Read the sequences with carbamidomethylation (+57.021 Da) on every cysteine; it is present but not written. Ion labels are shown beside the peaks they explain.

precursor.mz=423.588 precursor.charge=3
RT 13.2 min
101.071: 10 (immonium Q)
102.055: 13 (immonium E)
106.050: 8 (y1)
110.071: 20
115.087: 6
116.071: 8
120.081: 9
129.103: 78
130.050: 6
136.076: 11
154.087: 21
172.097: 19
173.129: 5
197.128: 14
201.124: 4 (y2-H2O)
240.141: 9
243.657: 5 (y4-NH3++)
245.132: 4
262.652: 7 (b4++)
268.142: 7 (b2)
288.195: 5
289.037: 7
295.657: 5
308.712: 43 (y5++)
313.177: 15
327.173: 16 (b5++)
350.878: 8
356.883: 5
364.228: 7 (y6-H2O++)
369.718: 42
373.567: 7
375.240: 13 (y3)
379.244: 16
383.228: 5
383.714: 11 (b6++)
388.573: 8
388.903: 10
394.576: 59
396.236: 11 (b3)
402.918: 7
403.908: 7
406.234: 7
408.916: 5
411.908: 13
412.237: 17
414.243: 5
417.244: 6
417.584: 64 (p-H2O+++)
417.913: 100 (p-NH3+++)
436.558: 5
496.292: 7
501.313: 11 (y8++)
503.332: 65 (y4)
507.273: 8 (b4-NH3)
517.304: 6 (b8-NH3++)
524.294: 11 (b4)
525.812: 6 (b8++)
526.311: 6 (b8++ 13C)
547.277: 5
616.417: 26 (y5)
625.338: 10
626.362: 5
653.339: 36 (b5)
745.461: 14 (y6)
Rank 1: [Gln->pyro-Glu]-QRKQEIKRLS - confident, 99%
PTMs: cyclisation to pyroglutamate on the N-terminus
Explained intensity: 51%
Bonds covered: 8 of 9
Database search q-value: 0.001
Source protein: Epidermal growth factor receptor kinase substrate 8 (EPS8, Q12929)
Protein positions: 467-476
Protein's organism: Homo sapiens
Observed mass: 1267.742 Da
Order not fixed by the main ion series: Q1-R2

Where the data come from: The analysed material came from Homo sapiens. Sample conditions: genotype: wild type. No protease digestion was performed before the peptides were measured. Acquired on Orbitrap Exploris 480.